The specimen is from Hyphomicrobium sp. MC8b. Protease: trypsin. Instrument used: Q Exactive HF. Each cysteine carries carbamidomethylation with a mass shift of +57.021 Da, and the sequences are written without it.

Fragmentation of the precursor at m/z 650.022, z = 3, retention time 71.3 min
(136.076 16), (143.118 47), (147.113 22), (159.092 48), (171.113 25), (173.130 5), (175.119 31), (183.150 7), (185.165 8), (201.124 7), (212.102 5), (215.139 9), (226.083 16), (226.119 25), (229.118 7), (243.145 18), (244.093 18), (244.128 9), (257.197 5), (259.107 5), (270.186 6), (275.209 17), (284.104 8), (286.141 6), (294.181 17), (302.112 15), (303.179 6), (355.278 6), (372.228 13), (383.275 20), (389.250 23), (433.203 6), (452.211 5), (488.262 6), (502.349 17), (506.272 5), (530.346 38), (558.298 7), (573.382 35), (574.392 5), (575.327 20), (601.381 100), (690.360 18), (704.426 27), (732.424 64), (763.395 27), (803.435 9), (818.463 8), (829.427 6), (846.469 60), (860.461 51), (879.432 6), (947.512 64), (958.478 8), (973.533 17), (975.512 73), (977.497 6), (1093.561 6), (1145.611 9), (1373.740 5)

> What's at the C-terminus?
Residue: lysine (K).

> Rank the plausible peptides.
RILFAMNELGLDWNKK
Conf.: 0.99

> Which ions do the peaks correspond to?
internal LG-28 = 143.118, y1 = 147.113, imm. W = 159.092, internal LG = 171.113, internal LD-28 = 201.124, internal NE-18 = 226.083, internal LD = 229.118, internal NK = 243.145, internal NE = 244.093, y2-18 = 257.197, y2 = 275.209, internal GLD = 286.141, internal DW = 302.112, a3 = 355.278, y3-17 = 372.228, b3 = 383.275, y3 = 389.250, b8^2 = 488.262, a4 = 502.349, b4 = 530.346, y4-17 = 558.298, y4 = 575.327, b5 = 601.381, y5 = 690.360, a6 = 704.426, b6 = 732.424, y6 = 803.435, b7-17 = 829.427, b7 = 846.469, y7 = 860.461, a8 = 947.512, b8-17 = 958.478, y8 = 973.533, b8 = 975.512, b10 = 1145.611, b12 = 1373.740

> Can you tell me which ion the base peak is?
m/z 601.381, ion b5, the first 5 residues (RILFA), charge 1+.

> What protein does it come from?
DNA gyrase subunit A (gyrA, A0A1I7N2R8, Hyphomicrobium facile), residues 57 to 72 (other genes whose proteins hold it: 1).